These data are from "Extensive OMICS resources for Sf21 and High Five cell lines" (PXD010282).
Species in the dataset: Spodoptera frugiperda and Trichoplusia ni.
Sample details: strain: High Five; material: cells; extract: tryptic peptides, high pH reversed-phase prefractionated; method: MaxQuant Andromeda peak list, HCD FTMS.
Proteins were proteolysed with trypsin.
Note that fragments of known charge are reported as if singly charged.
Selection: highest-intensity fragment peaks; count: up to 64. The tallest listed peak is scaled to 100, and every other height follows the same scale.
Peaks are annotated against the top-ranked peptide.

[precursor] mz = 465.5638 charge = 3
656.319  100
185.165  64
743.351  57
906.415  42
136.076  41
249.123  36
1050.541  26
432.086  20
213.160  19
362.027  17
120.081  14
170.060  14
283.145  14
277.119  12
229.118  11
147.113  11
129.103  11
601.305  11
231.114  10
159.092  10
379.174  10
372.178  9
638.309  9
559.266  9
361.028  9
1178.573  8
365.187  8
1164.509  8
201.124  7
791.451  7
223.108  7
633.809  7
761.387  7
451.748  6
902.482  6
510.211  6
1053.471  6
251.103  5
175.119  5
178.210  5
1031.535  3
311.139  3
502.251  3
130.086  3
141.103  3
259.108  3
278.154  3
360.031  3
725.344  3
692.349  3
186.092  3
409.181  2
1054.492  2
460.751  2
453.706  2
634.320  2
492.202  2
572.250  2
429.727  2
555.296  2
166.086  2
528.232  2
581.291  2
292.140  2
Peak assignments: 147.113 y1 +K; 278.154 y2 +M; 365.187 y3 +S; 502.251 y4 +H; 559.266 y5 +G; 656.319 y6 +P; 743.351 y7 +S; 372.178 y7++; 906.415 y8 +Y; 453.706 y8++; 1053.471 y9 +F; 213.160 b2 +LV; 129.103 y1-H2O; 130.086 y1-NH3; 638.309 y6-H2O; 725.344 y7-H2O; 1164.509 y10-H2O; 634.320 b5-H2O; 185.165 a2; 201.124 internal-VE-CO; 223.108 internal-YS-CO; 229.118 internal-VE; 249.123 internal-EF-CO; 251.103 internal-YS; 259.108 internal-EF-H2O; 277.119 internal-EF; 283.145 internal-FY-CO; 292.140 internal-PGH; 311.139 internal-FY; 379.174 internal-SPGH; 510.211 internal-PGHSM; 120.081 imm(F); 136.076 imm(Y)
Rank 1: LVEFYSPGHSMK (99%)
PTMs: none | Monoisotopic mass: 1393.6700 Da | Share of listed intensity explained: 73% | Backbone bonds with an ion: 10 of 11 | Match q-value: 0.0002 | Protein's organism: Trichoplusia ni | Observed mass: 1393.670 Da